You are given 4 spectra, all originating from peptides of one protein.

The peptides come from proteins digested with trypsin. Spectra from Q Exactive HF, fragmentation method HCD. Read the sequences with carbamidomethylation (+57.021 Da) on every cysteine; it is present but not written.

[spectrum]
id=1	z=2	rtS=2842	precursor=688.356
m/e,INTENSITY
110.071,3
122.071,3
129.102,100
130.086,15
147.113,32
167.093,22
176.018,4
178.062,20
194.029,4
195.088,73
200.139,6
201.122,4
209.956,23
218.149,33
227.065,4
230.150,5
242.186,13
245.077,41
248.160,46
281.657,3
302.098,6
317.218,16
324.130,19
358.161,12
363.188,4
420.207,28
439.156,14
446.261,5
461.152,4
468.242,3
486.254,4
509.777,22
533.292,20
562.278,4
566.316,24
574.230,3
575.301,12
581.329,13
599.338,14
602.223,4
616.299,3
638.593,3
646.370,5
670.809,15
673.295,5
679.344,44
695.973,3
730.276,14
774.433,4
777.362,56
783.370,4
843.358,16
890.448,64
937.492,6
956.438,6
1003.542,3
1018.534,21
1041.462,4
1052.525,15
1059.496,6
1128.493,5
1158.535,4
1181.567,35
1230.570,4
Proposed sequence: EDIKISDEEVAK
Confidence: 90%
Assignments: 129.102 (y1-H2O) | 890.448 (y8) | 777.362 (y7) | 679.344 (p-H2O(2+)) | 245.077 (b2) | 218.149 (y2) | 147.113 (y1) | 566.316 (y10(2+)) | 509.777 (y9(2+)) | 1018.534 (y9) | 317.218 (y3) | 130.086 (y1-NH3) | 599.338 (b5) | 581.329 (b5-H2O) | 242.186 (internal IK) | 358.161 (b3) | 575.301 (y5) | 200.139 (y2-H2O) | 1059.496 (b9) | 446.261 (y4) | 486.254 (b4) | 1041.462 (b9-H2O) | 461.152 (internal SDEE) | 227.065 (b2-H2O) | 201.122 (y2-NH3) | 468.242 (b4-H2O)
Probably co-isolated: GHEDYQIIGDTK (2+), giving 195.088 (b2) | 248.160 (y2) | 324.130 (b3) | 363.188 (y3) | 420.207 (y4) | 439.156 (b4) | 533.292 (y5) | 602.223 (b5) | 730.276 (b6) | 774.433 (y7) | 843.358 (b7) | 1052.525 (y9) | 1128.493 (b10) | 1181.567 (y10)

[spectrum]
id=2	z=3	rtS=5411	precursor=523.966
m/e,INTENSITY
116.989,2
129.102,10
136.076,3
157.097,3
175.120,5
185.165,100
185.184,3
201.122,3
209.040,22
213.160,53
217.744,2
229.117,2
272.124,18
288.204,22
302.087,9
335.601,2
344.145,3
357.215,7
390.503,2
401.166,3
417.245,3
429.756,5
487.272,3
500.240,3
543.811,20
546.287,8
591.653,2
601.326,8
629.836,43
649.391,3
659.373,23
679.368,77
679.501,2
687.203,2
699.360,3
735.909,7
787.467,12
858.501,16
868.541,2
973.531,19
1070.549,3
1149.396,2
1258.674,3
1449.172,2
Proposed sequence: VLVGDIDAKLEELR
Confidence: 99%
Assignments: 185.165 (a2) | 679.368 (y12(2+)) | 213.160 (b2) | 629.836 (y11(2+)) | 659.373 (y5) | 288.204 (y2) | 543.811 (y9(2+)) | 973.531 (y8) | 272.124 (internal VGD) | 858.501 (y7) | 787.467 (y6) | 129.102 (internal VG-CO) | 601.326 (y10(2+)) | 546.287 (y4) | 735.909 (y13(2+)) | 429.756 (y7(2+)) | 175.120 (y1) | 487.272 (y8(2+)) | 1258.674 (y11) | 417.245 (y3) | 401.166 (internal GDID) | 344.145 (internal DID) | 201.122 (internal DI-CO) | 157.097 (internal VG) | 229.117 (internal DI)

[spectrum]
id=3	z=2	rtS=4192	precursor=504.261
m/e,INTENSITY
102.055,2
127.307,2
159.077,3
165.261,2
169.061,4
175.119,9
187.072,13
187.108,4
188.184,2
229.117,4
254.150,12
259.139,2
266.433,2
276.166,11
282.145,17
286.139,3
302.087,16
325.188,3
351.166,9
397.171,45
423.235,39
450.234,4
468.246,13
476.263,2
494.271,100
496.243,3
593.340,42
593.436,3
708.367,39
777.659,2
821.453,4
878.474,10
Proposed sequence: EGLDVAFTR
Confidence: 99%
Assignments: 494.271 (y4) | 397.171 (b4-H2O) | 593.340 (y5) | 708.367 (y6) | 423.235 (y3) | 282.145 (b3-H2O) | 187.072 (b2) | 276.166 (y2) | 878.474 (y8) | 175.119 (y1) | 229.117 (internal LD) | 169.061 (b2-H2O) | 821.453 (y7) | 286.139 (internal GLD) | 159.077 (a2) | 496.243 (b5-H2O) | 259.139 (y2-NH3) | 476.263 (y4-H2O) | 102.055 (a1)

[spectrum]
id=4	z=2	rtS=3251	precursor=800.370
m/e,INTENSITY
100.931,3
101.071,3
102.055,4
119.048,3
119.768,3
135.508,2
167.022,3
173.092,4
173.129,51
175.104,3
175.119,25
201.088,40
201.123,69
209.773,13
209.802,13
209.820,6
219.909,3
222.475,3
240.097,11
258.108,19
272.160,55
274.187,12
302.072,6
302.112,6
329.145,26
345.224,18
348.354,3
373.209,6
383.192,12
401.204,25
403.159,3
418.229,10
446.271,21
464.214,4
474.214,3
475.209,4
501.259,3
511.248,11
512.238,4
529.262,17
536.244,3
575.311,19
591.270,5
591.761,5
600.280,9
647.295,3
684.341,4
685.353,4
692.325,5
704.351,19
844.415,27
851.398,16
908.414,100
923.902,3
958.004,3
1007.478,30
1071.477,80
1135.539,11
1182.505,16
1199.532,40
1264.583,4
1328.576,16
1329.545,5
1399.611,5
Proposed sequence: SLAEQYGM[Oxidation]EETAVR
Confidence: 99%
Assignments: 908.414 (y8) | 1071.477 (y9) | 201.123 (b2) | 272.160 (b3) | 173.129 (a2) | 1199.532 (y10) | 201.088 (internal AE) | 1007.478 (y9-CH4SO) | 844.415 (y8-CH4SO) | 329.145 (internal AEQ) | 175.119 (y1) | 401.204 (b4) | 446.271 (y4) | 575.311 (y5) | 704.351 (y6) | 258.108 (internal EQ) | 345.224 (y3) | 529.262 (b5) | 1182.505 (y10-NH3) | 851.398 (y7) | 1328.576 (y11) | 274.187 (y2) | 383.192 (b4-H2O) | 240.097 (internal EQ-H2O) | 1135.539 (y10-CH4SO) | 511.248 (b5-H2O) | 373.209 (a4) | 591.270 (y10-H2O(2+)) | 1399.611 (y12) | 692.325 (b6) | 591.761 (y10-NH3(2+)) | 173.092 (internal TA) | 102.055 (Imm-E) | 1264.583 (y11-CH4SO) | 512.238 (b5-NH3) | 536.244 (y9(2+)) | 101.071 (Imm-Q)

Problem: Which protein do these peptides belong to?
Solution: Trigger factor (tig, A0A3S6QQN0, Liquorilactobacillus hordei).

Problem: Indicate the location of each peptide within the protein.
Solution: EGLDVAFTR (26-34), VLVGDIDAKLEELR (133-146), EDIKISDEEVAK (371-382), SLAEQYGMEETAVR (386-399).

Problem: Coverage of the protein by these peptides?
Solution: 49 of its 434 residues (11%).